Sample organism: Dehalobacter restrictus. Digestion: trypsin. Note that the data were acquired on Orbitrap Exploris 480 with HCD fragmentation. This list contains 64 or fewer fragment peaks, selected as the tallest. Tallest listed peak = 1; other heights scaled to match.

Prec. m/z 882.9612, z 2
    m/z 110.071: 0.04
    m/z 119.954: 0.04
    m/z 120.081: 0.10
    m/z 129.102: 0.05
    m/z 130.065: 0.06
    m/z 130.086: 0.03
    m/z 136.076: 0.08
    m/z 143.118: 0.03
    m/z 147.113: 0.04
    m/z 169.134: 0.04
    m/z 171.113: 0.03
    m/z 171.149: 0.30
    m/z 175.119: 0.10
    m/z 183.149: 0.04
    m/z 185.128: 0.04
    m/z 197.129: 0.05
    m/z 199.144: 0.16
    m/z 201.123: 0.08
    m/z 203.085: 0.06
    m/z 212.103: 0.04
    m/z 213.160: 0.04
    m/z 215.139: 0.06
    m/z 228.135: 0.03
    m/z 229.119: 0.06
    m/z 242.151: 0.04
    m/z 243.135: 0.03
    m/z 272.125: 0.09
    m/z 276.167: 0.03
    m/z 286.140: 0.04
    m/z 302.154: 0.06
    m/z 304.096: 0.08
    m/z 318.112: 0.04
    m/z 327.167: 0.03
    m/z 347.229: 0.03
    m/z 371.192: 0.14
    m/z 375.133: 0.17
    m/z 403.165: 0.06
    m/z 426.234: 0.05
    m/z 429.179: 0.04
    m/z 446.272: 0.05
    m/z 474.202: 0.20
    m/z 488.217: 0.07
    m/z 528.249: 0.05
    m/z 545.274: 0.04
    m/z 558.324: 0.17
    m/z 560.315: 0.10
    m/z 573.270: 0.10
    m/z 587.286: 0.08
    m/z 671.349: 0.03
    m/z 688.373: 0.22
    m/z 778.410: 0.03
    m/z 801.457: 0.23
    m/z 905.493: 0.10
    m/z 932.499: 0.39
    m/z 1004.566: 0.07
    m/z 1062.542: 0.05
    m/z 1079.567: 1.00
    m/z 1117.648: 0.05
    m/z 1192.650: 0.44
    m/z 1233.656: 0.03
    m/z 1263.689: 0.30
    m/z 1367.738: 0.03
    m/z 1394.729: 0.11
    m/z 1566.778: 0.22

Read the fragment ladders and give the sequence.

Precursor m/z 882.9612, charge 2+, neutral mass 1763.908 Da.

Take water plus a proton (19.018) as the start and read the y series from the C-terminus:
y1 175.119: +156.101 = R
y2 276.167: +101.048 = T
y4 446.272: +170.105 = possibly A + V, or G + L/I
y5 560.315: +114.043 = N
y6 688.373: +128.058 = Q
y7 801.457: +113.084 = L/I
y8 932.499: +131.042 = M
y9 1079.567: +147.068 = F
y10 1192.650: +113.083 = L/I
y11 1263.689: +71.039 = A
y12 1394.729: +131.040 = M
y14 1566.778: +172.049 = possibly D + G
How far from the last y ion to MH+? 198.14 = possibly V + V

Reading from the N-terminal end, the b series starts at a proton (1.007):
b2 199.144: +198.137 = possibly V + V
b4 371.192: +172.048 = possibly D + G
b6 573.270: +202.078 = possibly A + M, or D + S, or T + T

Reading, N- to C-terminus: {198.137}{172.048}MALFMLQN{170.105}TR (unresolved stretches are given as masses). Mass does not tell L from I, so L stands for either.

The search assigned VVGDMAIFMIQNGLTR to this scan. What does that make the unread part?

198.137 Da is VV, whose residues add up to 198.137.
172.048 Da is GD, whose residues add up to 172.048.
170.105 Da is GL, whose residues add up to 170.106.
Peptide mass: 1763.906 Da (calculated).

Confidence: confident
Annotation: 1079.567 is y9, 1192.650 is y10, 932.499 is y8, 171.149 is a2, 1263.689 is y11, 801.457 is y7, 688.373 is y6, 1566.778 is y14, 375.133 is int. GDMA, 199.144 is b2, 371.192 is b4, 1394.729 is y12, 175.119 is y1, 573.270 is b6, 560.315 is y5, 120.081 is imm F, 272.125 is int. VGD, 304.096 is int. GDM, 215.139 is int. LT, 403.165 is int. VGDM, 203.085 is int. MA, 1062.542 is y9-NH3, 446.272 is y4, 197.129 is int. LT-H2O, 242.151 is int. IQ, 185.128 is int. AI, 545.274 is a6, 318.112 is int. DMA, 671.349 is y6-NH3, 171.113 is int. GL, 143.118 is int. GL-CO, 276.167 is y2